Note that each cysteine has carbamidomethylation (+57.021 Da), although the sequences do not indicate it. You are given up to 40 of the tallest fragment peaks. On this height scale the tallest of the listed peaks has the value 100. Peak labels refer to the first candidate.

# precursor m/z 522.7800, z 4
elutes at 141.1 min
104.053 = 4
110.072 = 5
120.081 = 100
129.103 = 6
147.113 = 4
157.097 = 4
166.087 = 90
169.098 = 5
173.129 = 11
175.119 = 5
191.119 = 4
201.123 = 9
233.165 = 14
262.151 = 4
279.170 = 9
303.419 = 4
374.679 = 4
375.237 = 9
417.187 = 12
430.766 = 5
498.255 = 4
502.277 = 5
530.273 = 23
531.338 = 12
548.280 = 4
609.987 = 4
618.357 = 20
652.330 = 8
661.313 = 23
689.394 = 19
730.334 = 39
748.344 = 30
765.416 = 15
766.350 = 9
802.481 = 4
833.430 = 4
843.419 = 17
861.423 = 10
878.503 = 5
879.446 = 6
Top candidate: no peptide assigned

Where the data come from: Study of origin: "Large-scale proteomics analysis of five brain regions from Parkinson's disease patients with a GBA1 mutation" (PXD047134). The sample originates from Homo sapiens. Experimental condition: material: brain tissue; clinical group: idiopathic Parkinson's disease. Digestion of the proteins employed trypsin. The spectra come from Q Exactive HF, and fragmentation was by HCD.